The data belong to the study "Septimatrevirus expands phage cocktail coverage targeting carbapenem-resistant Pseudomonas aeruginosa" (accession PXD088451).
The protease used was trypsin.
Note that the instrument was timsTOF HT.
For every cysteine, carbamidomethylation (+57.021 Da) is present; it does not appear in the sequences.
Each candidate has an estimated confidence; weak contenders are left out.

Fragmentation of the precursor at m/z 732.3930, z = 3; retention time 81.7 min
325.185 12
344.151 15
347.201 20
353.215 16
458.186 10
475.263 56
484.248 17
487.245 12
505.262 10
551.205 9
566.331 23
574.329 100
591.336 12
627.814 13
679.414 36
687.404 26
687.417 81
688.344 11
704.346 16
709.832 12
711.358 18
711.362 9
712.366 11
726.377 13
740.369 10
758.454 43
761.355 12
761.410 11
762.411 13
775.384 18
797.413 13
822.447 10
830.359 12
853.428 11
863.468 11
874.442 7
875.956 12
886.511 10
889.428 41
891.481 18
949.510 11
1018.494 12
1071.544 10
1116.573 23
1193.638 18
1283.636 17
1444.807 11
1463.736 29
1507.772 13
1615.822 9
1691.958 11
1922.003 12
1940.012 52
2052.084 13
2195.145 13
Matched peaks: 347.201 is y3, 475.263 is y4, 574.329 is y5, 687.417 is y6, 758.454 is y7, 886.511 is y8, 1116.573 is y10, 1615.822 is y15, 1940.012 is y18, 353.215 is b4, 679.414 is b7, 1922.003 is y18-H2O, 949.510 is b10-NH3, 325.185 is internal-PLN
Peptide call: AALPLNVGETIDDQALVQATR 99%
Mods: none | Formula: C94H159N27O33 | Theoretical neutral mass: 2194.1594 Da | Error: -1.0 ppm | Share of listed intensity explained: 45% | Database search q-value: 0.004 | Neutral mass: 2194.157 Da | Cleavage: one end was not made by the enzyme | Order not shown by the fragments: A1-L3, L5-N6, G8-I11, A19-R21